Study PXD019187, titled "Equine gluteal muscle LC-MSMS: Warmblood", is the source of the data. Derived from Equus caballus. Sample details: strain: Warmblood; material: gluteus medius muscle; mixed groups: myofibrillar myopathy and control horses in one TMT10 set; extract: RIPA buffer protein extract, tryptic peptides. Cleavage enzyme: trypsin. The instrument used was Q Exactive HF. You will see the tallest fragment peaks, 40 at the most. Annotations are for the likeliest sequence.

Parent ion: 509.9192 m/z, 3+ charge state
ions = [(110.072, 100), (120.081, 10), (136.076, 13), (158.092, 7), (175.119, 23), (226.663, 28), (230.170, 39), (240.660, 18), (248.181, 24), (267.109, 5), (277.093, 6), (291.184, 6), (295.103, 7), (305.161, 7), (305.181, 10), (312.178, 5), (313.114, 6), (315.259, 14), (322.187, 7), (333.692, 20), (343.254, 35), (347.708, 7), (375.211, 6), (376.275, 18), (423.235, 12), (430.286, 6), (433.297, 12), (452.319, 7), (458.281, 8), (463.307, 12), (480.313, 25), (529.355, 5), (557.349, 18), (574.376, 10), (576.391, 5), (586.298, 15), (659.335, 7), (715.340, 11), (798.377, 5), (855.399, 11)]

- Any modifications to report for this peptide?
  Yes, this peptide has a TMT 6/10/11-plex tag on the N-terminus and oxidation on M5.

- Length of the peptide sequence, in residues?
  10 amino acid residues.

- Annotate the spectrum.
  175.119: y1 +R; 322.187: y2 +F; 423.235: y3 +T; 586.298: y4 +Y; 715.340: y5 +E; 343.254: b1 +(+229.16)-L; 480.313: b2 +H; 240.660: b2(2+); 305.181: b3(2+) +E; 333.692: b4(2+) +G; 158.092: y1-NH3; 305.161: y2-NH3; 798.377: y6-CH4SO; 855.399: y7-CH4SO; 315.259: a1; 452.319: a2; 267.109: int(HE); 110.072: immonium H; 120.081: immonium F; 136.076: immonium Y; 230.170: whole tag

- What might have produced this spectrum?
  (+229.16)-LHEGM(+15.99)EYTFR
Probability correct: 99%

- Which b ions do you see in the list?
  b1, b2, b3 and b4.

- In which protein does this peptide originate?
  Titin (TTN, A0A5F5PKC5), residues 21030 to 21039.

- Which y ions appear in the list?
  y1, y2, y3, y4 and y5.